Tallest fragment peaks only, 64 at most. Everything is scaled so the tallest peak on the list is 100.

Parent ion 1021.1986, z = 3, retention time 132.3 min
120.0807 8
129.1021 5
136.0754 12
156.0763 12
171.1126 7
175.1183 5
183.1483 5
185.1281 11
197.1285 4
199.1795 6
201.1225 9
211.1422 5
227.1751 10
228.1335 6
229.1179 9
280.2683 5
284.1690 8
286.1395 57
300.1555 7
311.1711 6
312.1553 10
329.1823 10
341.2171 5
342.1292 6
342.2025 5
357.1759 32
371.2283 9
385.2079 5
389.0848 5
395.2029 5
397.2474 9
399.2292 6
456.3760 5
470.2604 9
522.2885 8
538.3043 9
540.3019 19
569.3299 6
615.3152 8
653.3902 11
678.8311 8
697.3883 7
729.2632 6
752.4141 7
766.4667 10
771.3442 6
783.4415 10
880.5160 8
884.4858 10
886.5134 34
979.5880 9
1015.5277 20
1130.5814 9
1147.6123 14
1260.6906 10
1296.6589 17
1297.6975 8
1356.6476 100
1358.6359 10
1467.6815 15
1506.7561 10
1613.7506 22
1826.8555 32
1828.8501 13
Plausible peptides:
1. LGDLAPTLLDLLNVEQPEDMTGESLIKH [highly likely, 90%]
PTMs: none; Calculated mass: 3060.5689 Da; From protein: 2,3-bisphosphoglycerate-independent phosphoglycerate mutase (gpmI, P64269); Position in protein: 478-505; Species: Staphylococcus aureus
Assignments: y1+ at 156.0763; b2+ at 171.1126; int. LA at 185.1281; int. LL-CO at 199.1795; int. SL at 201.1225; int. LL at 227.1751; int. LN at 228.1335; int. DL at 229.1179; y2+ at 284.1690; b3+ at 286.1395; int. DLA at 300.1555; int. LLN at 341.2171; int. PED at 342.1292; int. LLD at 342.2025; int. VEQ at 357.1759; a4+ at 371.2283; b4+ at 399.2292; b5+ at 470.2604; int. PTLLD at 540.3019; int. PTLLDL at 653.3902; y12++ at 678.8311; y7+ at 783.4415; y8+ at 884.4858; y9+ at 1015.5277; y23++ at 1296.6589; y12+ at 1356.6476; y13-NH3+ at 1467.6815; y14+ at 1613.7506; y16+ at 1826.8555

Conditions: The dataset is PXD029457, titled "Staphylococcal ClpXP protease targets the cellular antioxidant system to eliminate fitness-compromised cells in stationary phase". Sample organism: Staphylococcus aureus. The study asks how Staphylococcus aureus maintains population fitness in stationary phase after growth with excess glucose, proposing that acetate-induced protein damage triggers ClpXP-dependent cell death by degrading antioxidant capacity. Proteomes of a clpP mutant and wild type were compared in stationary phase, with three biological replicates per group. The protease used was trypsin. Instrument used: Orbitrap Fusion Lumos.